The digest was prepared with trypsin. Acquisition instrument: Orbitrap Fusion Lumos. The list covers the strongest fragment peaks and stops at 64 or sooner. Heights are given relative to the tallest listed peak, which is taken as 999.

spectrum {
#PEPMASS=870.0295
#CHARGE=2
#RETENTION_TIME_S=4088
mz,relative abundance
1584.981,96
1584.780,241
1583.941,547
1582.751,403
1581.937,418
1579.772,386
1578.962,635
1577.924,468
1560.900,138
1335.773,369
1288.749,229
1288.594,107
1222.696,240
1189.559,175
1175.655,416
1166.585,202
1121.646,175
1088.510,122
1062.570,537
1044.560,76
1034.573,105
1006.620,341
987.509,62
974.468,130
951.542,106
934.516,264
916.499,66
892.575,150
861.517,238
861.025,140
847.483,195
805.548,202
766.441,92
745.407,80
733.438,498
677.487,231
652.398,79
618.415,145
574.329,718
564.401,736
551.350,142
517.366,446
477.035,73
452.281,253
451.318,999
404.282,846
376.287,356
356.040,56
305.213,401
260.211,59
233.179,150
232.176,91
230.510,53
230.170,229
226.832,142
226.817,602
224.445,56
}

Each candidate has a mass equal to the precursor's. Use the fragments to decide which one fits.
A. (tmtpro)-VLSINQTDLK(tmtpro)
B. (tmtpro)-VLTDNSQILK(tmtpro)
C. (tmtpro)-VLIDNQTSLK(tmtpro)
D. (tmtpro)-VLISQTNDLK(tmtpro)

Answer: B
Matches (b and y ions) = 8 for A, 18 for B, 8 for C and 8 for D.

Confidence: very high
Assignments: {"451.318": "y1", "564.401": "y2", "677.487": "y3", "805.548": "y4", "892.575": "y5", "1006.620": "y6", "1121.646": "y7", "1222.696": "y8", "1335.773": "y9", "404.282": "b1", "517.366": "b2", "618.415": "b3", "733.438": "b4", "847.483": "b5", "934.516": "b6", "1062.570": "b7", "1175.655": "b8", "1288.749": "b9", "916.499": "b6-H2O", "1044.560": "b7-H2O", "376.287": "a1", "1034.573": "a7", "861.025": "p-H2O++", "861.517": "p-NH3++", "305.213": "tag ion"}
Likely also present: (tmtpro)-FVTGGPMGDAGLTGR, 2+, precursor 870.46. Ions: b2 551.350, y6 574.329, b3 652.398, b5 766.441, y10 974.468, y12 1088.510, b9 1166.585, y13 1189.559